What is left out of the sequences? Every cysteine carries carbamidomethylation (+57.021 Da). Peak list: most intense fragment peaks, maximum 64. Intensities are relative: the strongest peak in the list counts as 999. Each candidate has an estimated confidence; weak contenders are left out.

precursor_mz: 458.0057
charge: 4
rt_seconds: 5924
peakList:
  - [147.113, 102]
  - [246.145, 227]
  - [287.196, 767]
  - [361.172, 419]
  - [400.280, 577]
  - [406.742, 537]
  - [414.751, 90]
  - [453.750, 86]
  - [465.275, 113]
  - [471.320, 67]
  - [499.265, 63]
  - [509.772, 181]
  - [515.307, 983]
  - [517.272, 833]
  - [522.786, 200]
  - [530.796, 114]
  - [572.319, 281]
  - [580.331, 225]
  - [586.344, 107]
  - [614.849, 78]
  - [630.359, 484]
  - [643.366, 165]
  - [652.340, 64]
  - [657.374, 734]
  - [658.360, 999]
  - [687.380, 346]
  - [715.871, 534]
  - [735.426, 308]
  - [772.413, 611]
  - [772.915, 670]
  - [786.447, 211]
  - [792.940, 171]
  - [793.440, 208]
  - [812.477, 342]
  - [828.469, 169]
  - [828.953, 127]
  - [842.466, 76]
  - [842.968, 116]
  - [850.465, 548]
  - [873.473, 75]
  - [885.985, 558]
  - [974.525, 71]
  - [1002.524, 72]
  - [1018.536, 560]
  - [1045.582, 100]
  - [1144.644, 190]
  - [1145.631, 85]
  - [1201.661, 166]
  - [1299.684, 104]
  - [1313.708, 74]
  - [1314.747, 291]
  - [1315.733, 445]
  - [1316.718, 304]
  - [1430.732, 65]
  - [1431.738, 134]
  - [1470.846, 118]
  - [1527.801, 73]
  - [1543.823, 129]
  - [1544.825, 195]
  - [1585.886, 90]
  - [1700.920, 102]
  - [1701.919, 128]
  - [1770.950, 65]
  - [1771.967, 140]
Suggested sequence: EVDRLGVMTLPSDLRK
Probability: 0.99
Mass error: +3.3 ppm
Backbone bonds with an ion: 12 of 15
Protein: Liprin-alpha 1 (Ppfia1, B8QI33)
Position in protein: 736-751
Peak annotations: 147.11 -> y1; 246.15 -> c2; 287.20 -> z2; 361.17 -> c3; 400.28 -> z3; 406.74 -> z7^2; 509.77 -> c9^2; 515.31 -> z4; 517.27 -> c4; 522.79 -> z9^2; 572.32 -> z10^2; 630.36 -> c5; 657.37 -> z12^2; 658.36 -> c12^2; 687.38 -> c6; 715.87 -> c13^2; 735.43 -> z13^2; 772.41 -> c14^2; 772.92 -> c14^2+i; 786.45 -> c7; 792.94 -> z14^2; 793.44 -> z14^2+i; 812.48 -> z7; 842.47 -> z15^2; 842.97 -> z15^2+i; 850.47 -> c15^2; 1018.54 -> c9; 1144.64 -> z10+1; 1201.66 -> z11+1; 1314.75 -> z12+1; 1430.73 -> c13; 1470.85 -> z13+1; 1543.82 -> c14; 1544.83 -> c14+i; 1585.89 -> z14+1

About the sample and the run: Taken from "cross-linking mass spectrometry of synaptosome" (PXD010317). Origin (species): Mus musculus. Conditions of this sample: run type: fraction series; strain: C57BL/6; material: cerebellum; extract: synaptosome fraction; treatment: DSSO cross-linking; fraction: SCX fraction 18. Digestion enzyme: trypsin. Note that the data were acquired on LTQ Orbitrap Elite with ETD fragmentation.